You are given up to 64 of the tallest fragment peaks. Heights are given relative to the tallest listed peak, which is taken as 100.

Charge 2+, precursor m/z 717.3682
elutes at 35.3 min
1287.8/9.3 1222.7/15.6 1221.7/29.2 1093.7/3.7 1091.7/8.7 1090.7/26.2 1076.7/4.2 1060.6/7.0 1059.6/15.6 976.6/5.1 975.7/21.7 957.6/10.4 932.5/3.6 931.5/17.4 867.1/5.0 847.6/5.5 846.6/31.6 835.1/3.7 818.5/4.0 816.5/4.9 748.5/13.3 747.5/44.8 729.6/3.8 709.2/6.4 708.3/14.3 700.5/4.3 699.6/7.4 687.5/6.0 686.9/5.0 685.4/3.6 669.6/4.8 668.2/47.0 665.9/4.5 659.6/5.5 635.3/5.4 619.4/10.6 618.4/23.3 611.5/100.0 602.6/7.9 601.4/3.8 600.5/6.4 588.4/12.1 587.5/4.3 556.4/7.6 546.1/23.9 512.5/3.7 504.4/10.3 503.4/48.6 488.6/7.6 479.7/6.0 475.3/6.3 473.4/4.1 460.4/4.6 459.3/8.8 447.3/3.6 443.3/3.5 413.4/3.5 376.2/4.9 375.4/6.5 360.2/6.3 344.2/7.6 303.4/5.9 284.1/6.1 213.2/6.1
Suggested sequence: VLMDEVEDSLRK - confident, 99%
Formula: C60H104N16O22S | Precursor mass error: -0.9 ppm | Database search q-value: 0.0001 | Source protein: Pentacotripeptide-repeat region of PRORP domain-containing protein (Tb03.5L5.360, Q580V1) | Protein's organism: Trypanosoma brucei | Precursor neutral mass: 1432.722 Da | Order taken from the database: S9-L10
Fragment annotation: 213.2: b2; 303.4: y2; 344.2: b3; 459.3: b4; 503.4: y4; 504.4: y4+i; 546.1: y9^2; 588.4: b5; 600.5: y5-18; 611.5: y10^2; 618.4: y5; 619.4: y5+i; 668.2: y11^2; 669.6: b6-18; 687.5: b6; 708.3: precursor-18^2; 729.6: y6-18; 747.5: y6; 748.5: y6+i; 816.5: b7; 846.6: y7; 847.6: y7+i; 931.5: b8; 932.5: b8+i; 957.6: y8-18; 975.7: y8; 976.6: y8+i; 1090.7: y9; 1091.7: y9+i; 1221.7: y10; 1222.7: y10+i; 1287.8: b11

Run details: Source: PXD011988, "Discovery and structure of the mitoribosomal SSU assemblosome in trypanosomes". Sample origin: Trypanosoma brucei brucei TREU927. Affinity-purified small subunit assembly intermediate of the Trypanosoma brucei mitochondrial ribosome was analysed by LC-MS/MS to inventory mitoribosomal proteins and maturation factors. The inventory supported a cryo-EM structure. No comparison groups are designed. The sample: strain: TREU927; material: affinity-purified mitoribosomal small subunit assembly intermediate. The proteins had been digested by trypsin. The spectra were recorded on LTQ Orbitrap Elite. Fragment tolerance: 0.5 m/z.